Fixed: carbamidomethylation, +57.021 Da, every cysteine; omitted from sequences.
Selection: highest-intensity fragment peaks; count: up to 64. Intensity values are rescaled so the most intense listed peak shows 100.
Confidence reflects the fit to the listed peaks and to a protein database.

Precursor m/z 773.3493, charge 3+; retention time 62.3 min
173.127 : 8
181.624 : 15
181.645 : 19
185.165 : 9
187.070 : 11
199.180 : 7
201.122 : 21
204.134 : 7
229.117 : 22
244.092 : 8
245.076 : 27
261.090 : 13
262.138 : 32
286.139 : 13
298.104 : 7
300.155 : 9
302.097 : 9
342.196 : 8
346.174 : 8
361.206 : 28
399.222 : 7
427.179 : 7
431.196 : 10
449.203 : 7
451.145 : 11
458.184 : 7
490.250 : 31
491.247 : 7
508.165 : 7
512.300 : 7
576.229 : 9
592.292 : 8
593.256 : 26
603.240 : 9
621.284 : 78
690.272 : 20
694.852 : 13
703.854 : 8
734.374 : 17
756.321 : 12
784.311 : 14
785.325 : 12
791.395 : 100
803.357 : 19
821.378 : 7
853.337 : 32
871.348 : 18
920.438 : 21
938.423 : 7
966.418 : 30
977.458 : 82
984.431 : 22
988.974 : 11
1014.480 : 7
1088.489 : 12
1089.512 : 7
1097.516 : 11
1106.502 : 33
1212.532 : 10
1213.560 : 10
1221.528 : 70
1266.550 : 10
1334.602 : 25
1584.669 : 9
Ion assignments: 262.138 -> y(2), 361.206 -> y(3), 490.250 -> y(4), 621.284 -> y(5), 734.374 -> y(6), 791.395 -> y(7), 920.438 -> y(8), 977.458 -> y(9), 1106.502 -> y(10), 1221.528 -> y(11), 1334.602 -> y(12), 451.145 -> b(4), 508.165 -> b(5), 784.311 -> b(7), 871.348 -> b(8), 984.431 -> b(9), 1097.516 -> b(10), 1212.532 -> b(11), 1584.669 -> b(15), 1088.489 -> y(10)-H2O, 603.240 -> b(6)-H2O, 853.337 -> b(8)-H2O, 966.418 -> b(9)-H2O, 756.321 -> a(7), 173.127 -> internal SI-CO, 187.070 -> internal EG, 201.122 -> internal SI, 229.117 -> internal ID, 244.092 -> internal GEG, 245.076 -> internal DE, 261.090 -> internal ME, 286.139 -> internal DGI, 300.155 -> internal EGI, 302.097 -> internal DEG, 431.196 -> internal EGIM, 449.203 -> internal DGIY
Call: YGDDGIYSIIDEGEGIMEVDK
Posterior probability: 99%
Mods: none
Formula: C100H152N22O39S
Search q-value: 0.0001
Species: Saccharomyces cerevisiae
Neutral mass: 2317.026 Da

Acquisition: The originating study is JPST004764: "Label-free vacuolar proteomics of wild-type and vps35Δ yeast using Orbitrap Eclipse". Sample origin: Saccharomyces cerevisiae. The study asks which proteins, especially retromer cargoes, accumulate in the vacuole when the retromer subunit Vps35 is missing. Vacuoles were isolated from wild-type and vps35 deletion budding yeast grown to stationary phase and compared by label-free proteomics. The sample: strain: BY4741; material: isolated vacuoles; genotype: vps35 deletion; time: stationary phase. Proteins were subjected to digestion with trypsin. MS instrument: Orbitrap Eclipse | fragmentation: HCD.